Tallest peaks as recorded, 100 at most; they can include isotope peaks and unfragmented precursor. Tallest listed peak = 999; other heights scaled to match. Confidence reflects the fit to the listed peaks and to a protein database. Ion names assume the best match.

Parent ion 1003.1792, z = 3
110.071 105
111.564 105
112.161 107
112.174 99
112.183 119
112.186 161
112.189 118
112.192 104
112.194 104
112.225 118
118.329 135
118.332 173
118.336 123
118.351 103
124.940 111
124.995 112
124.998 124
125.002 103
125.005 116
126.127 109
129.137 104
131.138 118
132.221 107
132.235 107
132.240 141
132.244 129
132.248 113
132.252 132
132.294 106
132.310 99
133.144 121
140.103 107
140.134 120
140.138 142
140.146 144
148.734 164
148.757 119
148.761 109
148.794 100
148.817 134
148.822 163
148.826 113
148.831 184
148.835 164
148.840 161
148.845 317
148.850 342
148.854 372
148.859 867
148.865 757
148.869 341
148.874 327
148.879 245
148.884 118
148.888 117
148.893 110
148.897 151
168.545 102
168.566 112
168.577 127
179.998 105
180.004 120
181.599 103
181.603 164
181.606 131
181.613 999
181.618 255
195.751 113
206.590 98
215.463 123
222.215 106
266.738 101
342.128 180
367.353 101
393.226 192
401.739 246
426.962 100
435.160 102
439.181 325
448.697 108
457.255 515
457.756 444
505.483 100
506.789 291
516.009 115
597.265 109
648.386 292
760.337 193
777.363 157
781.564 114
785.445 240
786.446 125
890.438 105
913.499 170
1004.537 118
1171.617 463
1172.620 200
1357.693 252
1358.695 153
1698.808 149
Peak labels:
| m/z | ion |
|---|---|
| 777.363 | y5 |
| 890.438 | y6 +I |
| 1171.617 | y9 +PAL |
| 1357.693 | y10 +W |
| 1698.808 | y13 +PED |
| 648.386 | b3 +[TMTpro]-LTE |
| 785.445 | b4 +H |
| 393.226 | b4^2+ |
| 913.499 | b5 +Q |
| 457.255 | b5^2+ |
| 506.789 | b6^2+ +V |
| 760.337 | y5-17 |
| 110.071 | imm(H) |
| 126.127 | reporter ion |
| 129.137 | reporter ion |
| 131.138 | reporter ion |
| 133.144 | reporter ion |
| 457.756 | b5^2+ isotope |
| 786.446 | b4 isotope |
| 1172.620 | y9 isotope |
| 1358.695 | y10 isotope |
Leading candidate: [TMTpro]-LTEHQVAEPPEDWPALIW[Dioxidation]QQQR (35%)
Observed mass: 3006.516 Da

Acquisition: Sample origin: Homo sapiens. The study asks why Merkel cell carcinoma cells are sensitive to PRMT5 inhibition. Cells were treated with a PRMT5 inhibitor for 4, 8 or 12 days and profiled by multiplexed TMT proteomics, alongside CRISPR screening and transcriptome analysis of detained intron splicing. Experimental condition: material: Merkel cell carcinoma cells. The peptides result from digestion with trypsin. Instrument: Orbitrap Eclipse (fragmentation by HCD).